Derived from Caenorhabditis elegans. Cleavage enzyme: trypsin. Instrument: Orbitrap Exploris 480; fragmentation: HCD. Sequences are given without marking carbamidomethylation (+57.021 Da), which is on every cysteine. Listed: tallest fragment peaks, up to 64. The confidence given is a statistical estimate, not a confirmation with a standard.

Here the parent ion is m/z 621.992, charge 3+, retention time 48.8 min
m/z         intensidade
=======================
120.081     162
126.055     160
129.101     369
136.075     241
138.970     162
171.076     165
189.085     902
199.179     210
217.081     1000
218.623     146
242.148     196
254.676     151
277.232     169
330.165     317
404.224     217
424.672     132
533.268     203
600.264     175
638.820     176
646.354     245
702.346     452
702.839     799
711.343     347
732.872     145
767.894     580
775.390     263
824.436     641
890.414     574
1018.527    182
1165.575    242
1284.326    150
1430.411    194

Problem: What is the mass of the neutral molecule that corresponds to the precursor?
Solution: 1862.954 Da, calculated as (m/z − 1.00728) × 3.

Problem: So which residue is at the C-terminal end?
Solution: Residue: arginine (R).

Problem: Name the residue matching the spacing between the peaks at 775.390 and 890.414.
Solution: It works out to 115.024, which fits aspartate (D) (residue mass 115.027).

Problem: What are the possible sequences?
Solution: SELLQQFKDELEQTR (0.90)

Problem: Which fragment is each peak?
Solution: b2 217.08 | a2 189.09 | y11-17^2+ 702.84 | y13^2+ 824.44 | y12^2+ 767.89 | y7 890.41 | y11-18^2+ 702.35 | y11^2+ 711.34 | b3 330.17 | y6 775.39 | y5 646.35 | y9 1165.58 | y3 404.22 | y4 533.27 | LQ internal 242.15 | y8 1018.53 | y10-17^2+ 638.82 | imm(F) 120.08